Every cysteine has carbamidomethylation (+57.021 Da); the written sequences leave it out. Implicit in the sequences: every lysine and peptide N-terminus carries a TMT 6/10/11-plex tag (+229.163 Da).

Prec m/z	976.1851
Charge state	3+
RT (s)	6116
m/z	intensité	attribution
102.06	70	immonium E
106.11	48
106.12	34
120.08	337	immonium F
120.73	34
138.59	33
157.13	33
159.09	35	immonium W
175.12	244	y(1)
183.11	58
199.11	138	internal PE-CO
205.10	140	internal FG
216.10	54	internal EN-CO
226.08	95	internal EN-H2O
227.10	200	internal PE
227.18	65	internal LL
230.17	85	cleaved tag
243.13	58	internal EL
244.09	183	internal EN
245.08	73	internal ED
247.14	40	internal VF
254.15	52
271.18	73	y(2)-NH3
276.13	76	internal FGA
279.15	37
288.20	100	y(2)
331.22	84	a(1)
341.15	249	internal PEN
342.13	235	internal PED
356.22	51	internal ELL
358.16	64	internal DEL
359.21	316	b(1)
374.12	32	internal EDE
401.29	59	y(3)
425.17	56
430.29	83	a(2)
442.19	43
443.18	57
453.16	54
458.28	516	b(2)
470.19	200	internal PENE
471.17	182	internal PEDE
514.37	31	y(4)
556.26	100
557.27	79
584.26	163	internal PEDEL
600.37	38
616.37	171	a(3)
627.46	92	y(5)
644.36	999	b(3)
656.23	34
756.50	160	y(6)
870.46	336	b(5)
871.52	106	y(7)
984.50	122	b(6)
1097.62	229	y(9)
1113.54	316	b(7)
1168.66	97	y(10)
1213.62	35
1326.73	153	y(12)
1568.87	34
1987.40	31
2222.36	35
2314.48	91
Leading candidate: EVWPENEVFGAISAAPEDELLLLR (0.99)
Monoisotopic mass: 2925.5327 Da
Error: +0.3 ppm
Intensity explained: 87%
Bond coverage: 16 of 23
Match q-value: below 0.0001
From protein: TIM2 protein (timeout, Q9NAX2)
Protein positions: 624-647
Order not shown by the fragments: P4-E5, V8-I12, S13-A14, P16-E17

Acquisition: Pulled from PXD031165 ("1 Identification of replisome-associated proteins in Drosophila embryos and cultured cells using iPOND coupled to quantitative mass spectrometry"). In terms of species, the sample is from Drosophila melanogaster. Sample details: material: whole embryos; time: 3-5 h after egg laying (post-MZT); extract: iPOND streptavidin pull-down of EdU-labelled nascent chromatin; multiplexed conditions: EdU pulse and thymidine chase replicates. Peptides were generated by digestion with trypsin. For these spectra the fragmentation method was HCD.